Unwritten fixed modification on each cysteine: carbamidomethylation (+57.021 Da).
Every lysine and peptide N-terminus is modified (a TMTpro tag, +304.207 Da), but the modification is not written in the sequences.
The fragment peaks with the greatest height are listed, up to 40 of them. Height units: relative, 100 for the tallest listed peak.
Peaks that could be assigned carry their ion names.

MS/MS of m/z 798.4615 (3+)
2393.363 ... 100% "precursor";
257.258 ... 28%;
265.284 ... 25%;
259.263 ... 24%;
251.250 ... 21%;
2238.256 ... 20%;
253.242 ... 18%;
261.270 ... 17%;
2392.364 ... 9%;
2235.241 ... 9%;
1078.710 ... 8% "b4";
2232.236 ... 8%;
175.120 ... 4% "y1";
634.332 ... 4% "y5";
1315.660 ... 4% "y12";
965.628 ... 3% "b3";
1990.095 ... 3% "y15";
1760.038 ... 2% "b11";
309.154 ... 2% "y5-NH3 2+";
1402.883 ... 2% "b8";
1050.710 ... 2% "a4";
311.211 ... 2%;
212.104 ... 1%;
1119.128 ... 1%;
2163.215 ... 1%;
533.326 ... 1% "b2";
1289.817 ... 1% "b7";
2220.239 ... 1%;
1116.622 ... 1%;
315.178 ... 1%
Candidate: VEKIPGGIIEDSCVLR (0.90)
Modifications: only the fixed ones; Elemental formula: C93[13C]14H183N23[15N]4O31S; Monoisotopic mass: 2392.3645 Da; Precursor error: -0.8 ppm; Share of listed intensity explained: 42%; Bond coverage: 8 of 15; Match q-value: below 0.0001; Observed mass: 2392.363 Da

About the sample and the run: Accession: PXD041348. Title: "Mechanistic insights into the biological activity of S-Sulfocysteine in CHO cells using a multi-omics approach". The sample was obtained from Cricetulus griseus. Sample conditions: run type: fraction series; strain: CHO-K1 GS; material: cells; extract: tryptic peptides, high pH reversed-phase fraction; fraction: fraction 3. Proteins were cut into peptides with trypsin. Mass spectrometer used: timsTOF Pro.